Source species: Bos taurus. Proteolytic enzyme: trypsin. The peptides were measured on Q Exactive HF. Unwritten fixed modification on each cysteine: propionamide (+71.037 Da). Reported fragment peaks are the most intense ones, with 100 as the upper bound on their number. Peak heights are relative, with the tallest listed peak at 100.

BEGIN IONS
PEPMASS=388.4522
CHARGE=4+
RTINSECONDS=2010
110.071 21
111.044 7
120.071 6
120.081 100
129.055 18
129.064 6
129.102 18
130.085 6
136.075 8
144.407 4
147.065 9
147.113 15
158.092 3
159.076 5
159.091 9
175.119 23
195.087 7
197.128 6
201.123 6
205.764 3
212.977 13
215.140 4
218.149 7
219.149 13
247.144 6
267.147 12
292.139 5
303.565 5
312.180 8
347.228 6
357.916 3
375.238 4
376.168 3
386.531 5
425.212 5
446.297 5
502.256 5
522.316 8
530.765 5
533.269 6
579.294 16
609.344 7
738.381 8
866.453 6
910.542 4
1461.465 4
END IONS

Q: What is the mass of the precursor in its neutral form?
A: Mass (neutral) 1549.780 Da, computed as (m/z − 1.00728) × 4.

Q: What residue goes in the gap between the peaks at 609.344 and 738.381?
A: gap=129.037; residue=glutamate (E); residue mass=129.043

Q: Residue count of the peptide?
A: The peptide is 13 residues long.

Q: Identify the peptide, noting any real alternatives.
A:
1) VFFPGHQESPLHR | 0.99

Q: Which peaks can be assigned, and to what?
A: 175.12 (y1) | 312.18 (y2) | 522.32 (y4) | 609.34 (y5) | 738.38 (y6) | 866.45 (y7) | 502.26 (y8^2) | 530.77 (y9^2) | 579.29 (y10^2) | 386.53 (y10^3) | 247.14 (b2) | 158.09 (y1-NH3) | 425.21 (y7-NH3^2) | 219.15 (a2) | 195.09 (int(GH)) | 292.14 (int(PGH)) | 110.07 (immonium H) | 120.08 (immonium F)

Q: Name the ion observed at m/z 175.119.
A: The annotation at m/z 175.119 is y1, which stands for the last residue (R), charge 1+.

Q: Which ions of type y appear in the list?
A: y1, y2, y4, y5, y6, y7, y8, y9 and y10.

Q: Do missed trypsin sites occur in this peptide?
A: Zero.

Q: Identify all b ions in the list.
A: b2.